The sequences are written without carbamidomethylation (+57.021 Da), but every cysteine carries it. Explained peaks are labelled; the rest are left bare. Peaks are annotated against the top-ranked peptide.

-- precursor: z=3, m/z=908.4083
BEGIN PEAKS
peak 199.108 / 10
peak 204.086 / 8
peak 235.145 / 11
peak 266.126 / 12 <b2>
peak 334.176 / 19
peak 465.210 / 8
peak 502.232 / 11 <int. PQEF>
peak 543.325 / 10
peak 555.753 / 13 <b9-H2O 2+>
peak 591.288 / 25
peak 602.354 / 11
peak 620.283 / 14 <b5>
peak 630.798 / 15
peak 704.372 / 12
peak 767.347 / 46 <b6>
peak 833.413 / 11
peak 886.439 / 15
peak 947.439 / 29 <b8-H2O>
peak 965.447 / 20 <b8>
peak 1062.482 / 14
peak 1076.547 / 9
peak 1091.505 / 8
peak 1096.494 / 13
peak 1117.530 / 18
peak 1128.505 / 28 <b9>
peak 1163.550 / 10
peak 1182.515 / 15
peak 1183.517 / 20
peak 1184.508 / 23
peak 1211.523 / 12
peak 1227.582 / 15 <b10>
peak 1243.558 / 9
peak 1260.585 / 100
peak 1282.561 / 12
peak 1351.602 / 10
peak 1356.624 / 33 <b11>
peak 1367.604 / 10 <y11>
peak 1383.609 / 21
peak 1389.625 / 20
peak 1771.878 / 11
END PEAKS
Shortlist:
* HQPQEFPTYVEP[Oxidation]TNDEICEAFR, 0.35

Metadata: The sample is from Homo sapiens. Sample details: material: depleted plasma; time: baseline; treatment: none (pre-treatment); clinical group: axial spondyloarthritis, non-responder. The proteins had been digested by trypsin. Instrument used: Q Exactive HF.